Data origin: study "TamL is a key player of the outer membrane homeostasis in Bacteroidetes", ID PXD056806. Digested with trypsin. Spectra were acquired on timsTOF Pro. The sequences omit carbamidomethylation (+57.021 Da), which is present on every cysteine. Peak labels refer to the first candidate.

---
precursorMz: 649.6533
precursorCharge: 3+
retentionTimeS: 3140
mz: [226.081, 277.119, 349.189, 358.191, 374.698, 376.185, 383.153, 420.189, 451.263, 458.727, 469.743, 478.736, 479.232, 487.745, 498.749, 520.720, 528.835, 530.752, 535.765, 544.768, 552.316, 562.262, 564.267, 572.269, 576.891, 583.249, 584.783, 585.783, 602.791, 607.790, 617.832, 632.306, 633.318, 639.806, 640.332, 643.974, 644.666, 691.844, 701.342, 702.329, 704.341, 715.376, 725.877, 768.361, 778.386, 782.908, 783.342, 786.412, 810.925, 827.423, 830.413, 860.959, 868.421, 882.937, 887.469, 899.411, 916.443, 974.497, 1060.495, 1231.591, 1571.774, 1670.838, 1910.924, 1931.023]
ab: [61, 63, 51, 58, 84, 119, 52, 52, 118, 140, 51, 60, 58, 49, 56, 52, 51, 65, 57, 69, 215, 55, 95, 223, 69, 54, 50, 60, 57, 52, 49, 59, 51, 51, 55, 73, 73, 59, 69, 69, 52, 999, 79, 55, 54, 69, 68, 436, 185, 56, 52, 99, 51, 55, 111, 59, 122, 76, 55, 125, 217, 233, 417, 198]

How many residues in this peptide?
It has 17 residues.

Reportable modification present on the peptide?
No.

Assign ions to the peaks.
451.263 = y3 +YIR, 552.316 = y4 +T, 715.376 = y5 +Y, 358.191 = y5 2+, 786.412 = y6 +A, 887.469 = y7 +T, 974.497 = y8 +S, 487.745 = y8 2+, 1571.774 = y14, 1670.838 = y15 +V, 277.119 = b2 +FE, 376.185 = b3 +V, 633.318 = b5 +KE, 916.443 = b8 +PGE, 458.727 = b8 2+, 1060.495 = b10 +GS, 530.752 = b10 2+, 349.189 = y5-H2O 2+, 478.736 = y8-H2O 2+, 479.232 = y8-NH3 2+, 827.423 = y15-NH3 2+, 899.411 = b8-NH3, 572.269 = b11-H2O 2+, 607.790 = b12-H2O 2+, 643.974 = parent-NH3 3+

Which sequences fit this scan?
  FEVKEPGEGSTAYTYIR (confidence 99%)

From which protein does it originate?
Uncharacterized protein (SAMN05444388_102622, A0A1M5JNG4), residues 94 to 110; the same sequence is also encoded elsewhere (other genes: 1).

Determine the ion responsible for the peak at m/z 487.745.
m/z 487.745, ion y8 2+, the last 8 residues (STAYTYIR), charge 2+.

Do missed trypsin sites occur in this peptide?
n = 1; after K4.